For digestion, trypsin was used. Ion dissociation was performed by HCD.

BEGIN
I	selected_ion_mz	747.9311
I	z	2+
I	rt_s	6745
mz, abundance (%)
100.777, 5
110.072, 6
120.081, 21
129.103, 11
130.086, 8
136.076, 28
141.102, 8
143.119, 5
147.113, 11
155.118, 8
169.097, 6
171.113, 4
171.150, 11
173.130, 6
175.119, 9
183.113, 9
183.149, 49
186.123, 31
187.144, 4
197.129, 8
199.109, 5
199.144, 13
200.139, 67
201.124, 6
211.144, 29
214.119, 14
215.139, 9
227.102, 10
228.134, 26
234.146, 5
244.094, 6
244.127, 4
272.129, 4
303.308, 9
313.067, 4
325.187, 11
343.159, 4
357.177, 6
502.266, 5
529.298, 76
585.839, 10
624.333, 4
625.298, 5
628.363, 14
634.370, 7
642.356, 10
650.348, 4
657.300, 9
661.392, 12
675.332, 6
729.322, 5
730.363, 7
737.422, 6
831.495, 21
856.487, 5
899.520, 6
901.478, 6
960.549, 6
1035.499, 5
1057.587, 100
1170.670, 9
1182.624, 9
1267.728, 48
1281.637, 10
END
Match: NIPLPEGINLLSSK
Conf.: confident, 99%
Close rivals: n/a
Monoisotopic mass: 1493.8453 Da | Bonds covered: 8 of 13 | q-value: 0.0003 | Observed mass: 1493.848 Da | Order not shown by the fragments: N1-I2, G7-I8, N9-S12
Explained peaks: y1-H2O (129.10) | y1-NH3 (130.09) | int GI-CO (143.12) | y1 (147.11) | int GI (171.11) | int LS-CO (173.13) | int LS-H2O (183.11) | int IP-CO (183.15) | int PE-CO (199.11) | a2 (200.14) | int LS (201.12) | int IP (211.14) | int PE (227.10) | b2 (228.13) | y2 (234.15) | b3 (325.19) | y10^2 (529.30) | y11^2 (585.84) | int PEGINL (624.33) | y12^2 (634.37) | y6 (661.39) | y8 (831.50) | y9 (960.55) | y10 (1057.59) | y11 (1170.67) | y12 (1267.73)